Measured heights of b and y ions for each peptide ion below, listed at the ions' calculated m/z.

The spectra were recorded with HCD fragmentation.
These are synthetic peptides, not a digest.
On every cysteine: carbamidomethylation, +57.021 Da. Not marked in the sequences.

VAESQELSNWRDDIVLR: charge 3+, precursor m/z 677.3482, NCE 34
171.113,68% b2
175.119,38% y1
288.203,5% y2
300.155,11% b3
387.187,3% b4
387.271,6% y3
443.759,4% y7++
500.355,43% y4
515.246,1% b5
536.799,9% y8++
593.820,11% y9++
615.382,17% y5
637.336,49% y10++
693.878,54% y11++
730.409,8% y6
758.399,57% y12++
822.429,33% y13++
865.945,100% y14++
930.466,82% y15++
965.984,58% y16++
1144.527,2% b10

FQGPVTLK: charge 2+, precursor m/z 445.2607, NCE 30
147.113,10% y1
260.197,8% y2
276.134,21% b2
279.186,1% y5++
333.156,3% b3
361.245,25% y3
371.727,1% y7++
460.313,2% y4
557.366,9% y5
614.387,100% y6
742.446,9% y7

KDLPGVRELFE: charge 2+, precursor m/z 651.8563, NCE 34
148.060,12% y1
244.129,20% b2
295.129,7% y2
357.213,30% b3
448.253,3% b8++
473.753,11% y8++
504.795,4% b9++
530.295,3% y9++
578.330,3% b10++
610.356,1% b6
693.357,4% y5
792.425,2% y6
849.446,12% y7
895.500,2% b8
946.499,100% y8
1008.584,2% b9
1059.583,23% y9
1155.652,2% b10
1174.610,21% y10

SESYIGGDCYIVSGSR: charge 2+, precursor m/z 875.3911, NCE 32
175.119,11% y1
217.082,22% b2
304.114,19% b3
319.172,5% y3
406.204,16% y4
467.177,5% b4
505.273,12% y5
618.357,7% y6
642.306,4% y12++
781.420,3% y7
941.451,18% y8
1056.478,5% y9
1113.499,18% y10
1170.521,100% y11
1283.605,26% y12
1533.700,4% y14

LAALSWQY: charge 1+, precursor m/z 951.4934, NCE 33
185.128,47% b2
256.166,100% b3
310.140,47% y2
369.250,10% b4
456.282,19% b5
496.219,17% y3
642.361,9% b6
696.335,3% y5

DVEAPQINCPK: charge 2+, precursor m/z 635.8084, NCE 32
147.113,3% y1
215.103,62% b2
244.166,9% y2
344.145,47% b3
404.196,11% y3
415.182,7% b4
428.721,64% y7++
464.239,5% y8++
518.239,19% y4
631.323,21% y5
759.382,11% y6
856.435,100% y7
927.472,20% y8
1056.514,12% y9